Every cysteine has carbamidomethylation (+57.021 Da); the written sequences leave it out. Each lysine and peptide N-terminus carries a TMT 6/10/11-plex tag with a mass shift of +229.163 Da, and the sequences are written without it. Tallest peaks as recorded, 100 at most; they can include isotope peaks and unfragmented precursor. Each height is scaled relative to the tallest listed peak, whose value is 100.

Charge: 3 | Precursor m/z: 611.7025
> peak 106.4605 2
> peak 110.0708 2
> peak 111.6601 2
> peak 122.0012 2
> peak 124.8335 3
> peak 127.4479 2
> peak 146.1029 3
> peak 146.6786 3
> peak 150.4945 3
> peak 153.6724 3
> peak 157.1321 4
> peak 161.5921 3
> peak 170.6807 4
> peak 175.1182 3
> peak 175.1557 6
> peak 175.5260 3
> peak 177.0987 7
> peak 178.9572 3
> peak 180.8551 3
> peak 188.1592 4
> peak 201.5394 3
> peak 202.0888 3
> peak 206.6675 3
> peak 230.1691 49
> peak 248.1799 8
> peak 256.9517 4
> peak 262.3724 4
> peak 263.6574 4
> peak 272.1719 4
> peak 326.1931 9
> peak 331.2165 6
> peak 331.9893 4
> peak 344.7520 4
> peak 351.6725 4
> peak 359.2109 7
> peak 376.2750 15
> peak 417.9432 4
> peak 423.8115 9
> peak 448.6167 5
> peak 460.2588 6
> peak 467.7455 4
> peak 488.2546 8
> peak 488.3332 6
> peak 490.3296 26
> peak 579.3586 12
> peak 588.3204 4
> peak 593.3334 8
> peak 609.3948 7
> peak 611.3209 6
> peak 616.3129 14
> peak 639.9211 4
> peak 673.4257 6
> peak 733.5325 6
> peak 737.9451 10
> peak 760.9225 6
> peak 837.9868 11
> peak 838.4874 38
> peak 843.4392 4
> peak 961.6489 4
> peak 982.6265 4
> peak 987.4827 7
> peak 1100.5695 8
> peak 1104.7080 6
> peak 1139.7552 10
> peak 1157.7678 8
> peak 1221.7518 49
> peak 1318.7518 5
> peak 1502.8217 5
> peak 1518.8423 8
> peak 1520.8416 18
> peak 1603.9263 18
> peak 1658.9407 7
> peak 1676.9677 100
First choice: EEQIEELKK
Confidence: 99%
Molecular formula: C73[13C]12H144N15[15N]3O25
Error: -0.4 ppm
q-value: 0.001
From protein: Thyroid hormone receptor interactor 11 (Trip11, B2RY51)
Position in protein: 1741-1749
Protein's organism: Mus musculus
Neutral mass: 1832.086 Da
Stretches of unproven order: none
Fragment matches: 230.17 (intact tag) | 331.22 (a1) | 359.21 (b1) | 376.28 (y1) | 423.81 (y3²⁺) | 460.26 (a2) | 488.25 (b2) | 488.33 (y4²⁺) | 588.32 (a3) | 609.39 (y6²⁺) | 616.31 (b3) | 673.43 (y7²⁺) | 733.53 (y2) | 737.95 (y8²⁺) | 987.48 (b6) | 1100.57 (b7) | 1104.71 (y5)

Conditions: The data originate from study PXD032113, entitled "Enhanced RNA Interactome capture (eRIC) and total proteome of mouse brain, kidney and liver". Sample origin: Mus musculus. Experimental condition: strain: C57BL/6J; genotype: wild type. Enzymatic digestion was performed using trypsin. The data come from Orbitrap Fusion Lumos.